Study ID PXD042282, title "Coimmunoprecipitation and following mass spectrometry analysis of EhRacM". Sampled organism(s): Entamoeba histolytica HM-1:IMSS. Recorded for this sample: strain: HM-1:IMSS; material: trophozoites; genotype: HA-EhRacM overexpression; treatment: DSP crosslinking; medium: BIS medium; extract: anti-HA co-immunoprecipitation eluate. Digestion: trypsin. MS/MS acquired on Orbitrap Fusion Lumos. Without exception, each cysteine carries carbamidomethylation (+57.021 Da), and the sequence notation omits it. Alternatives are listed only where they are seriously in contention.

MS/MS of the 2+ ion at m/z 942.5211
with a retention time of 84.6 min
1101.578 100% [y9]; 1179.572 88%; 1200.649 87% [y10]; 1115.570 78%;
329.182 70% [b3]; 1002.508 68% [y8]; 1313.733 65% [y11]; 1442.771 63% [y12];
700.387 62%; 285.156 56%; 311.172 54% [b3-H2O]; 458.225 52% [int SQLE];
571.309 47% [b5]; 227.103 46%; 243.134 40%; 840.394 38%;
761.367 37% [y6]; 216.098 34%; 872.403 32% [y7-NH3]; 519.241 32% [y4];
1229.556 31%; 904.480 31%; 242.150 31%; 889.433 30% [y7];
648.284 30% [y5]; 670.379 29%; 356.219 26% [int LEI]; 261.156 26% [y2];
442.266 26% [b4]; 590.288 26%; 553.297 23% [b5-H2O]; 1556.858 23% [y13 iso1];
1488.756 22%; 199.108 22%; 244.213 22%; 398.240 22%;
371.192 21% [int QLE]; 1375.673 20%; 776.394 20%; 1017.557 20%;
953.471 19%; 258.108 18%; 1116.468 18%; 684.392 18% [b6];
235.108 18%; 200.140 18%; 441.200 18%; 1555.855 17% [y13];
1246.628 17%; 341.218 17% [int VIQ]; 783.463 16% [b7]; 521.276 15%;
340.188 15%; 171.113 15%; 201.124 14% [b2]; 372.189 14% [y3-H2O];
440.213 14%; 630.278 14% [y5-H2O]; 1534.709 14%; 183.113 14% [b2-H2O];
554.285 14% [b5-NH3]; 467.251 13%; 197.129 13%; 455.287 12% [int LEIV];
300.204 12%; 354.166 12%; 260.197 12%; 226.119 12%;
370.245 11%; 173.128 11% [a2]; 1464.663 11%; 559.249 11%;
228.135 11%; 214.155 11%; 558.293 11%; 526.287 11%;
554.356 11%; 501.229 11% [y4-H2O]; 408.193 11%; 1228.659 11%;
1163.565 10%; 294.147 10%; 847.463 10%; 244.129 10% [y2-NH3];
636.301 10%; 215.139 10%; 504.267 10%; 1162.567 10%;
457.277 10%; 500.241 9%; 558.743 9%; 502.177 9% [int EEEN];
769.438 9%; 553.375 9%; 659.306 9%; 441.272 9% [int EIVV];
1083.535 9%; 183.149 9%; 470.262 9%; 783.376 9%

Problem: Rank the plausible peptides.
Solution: ISQLEIVVIQLEEENK (confidence 99%)
Likely co-fragmented peptide: GINILENDIGFPVDELK, 2+, precursor 943.50. Ions: b2 171.113, y2 260.197, b3 285.156, b4 398.240, y4 504.267, y6 700.387, y8 904.480, y9 1017.557, y11 1246.628, y12 1375.673, y13 1488.756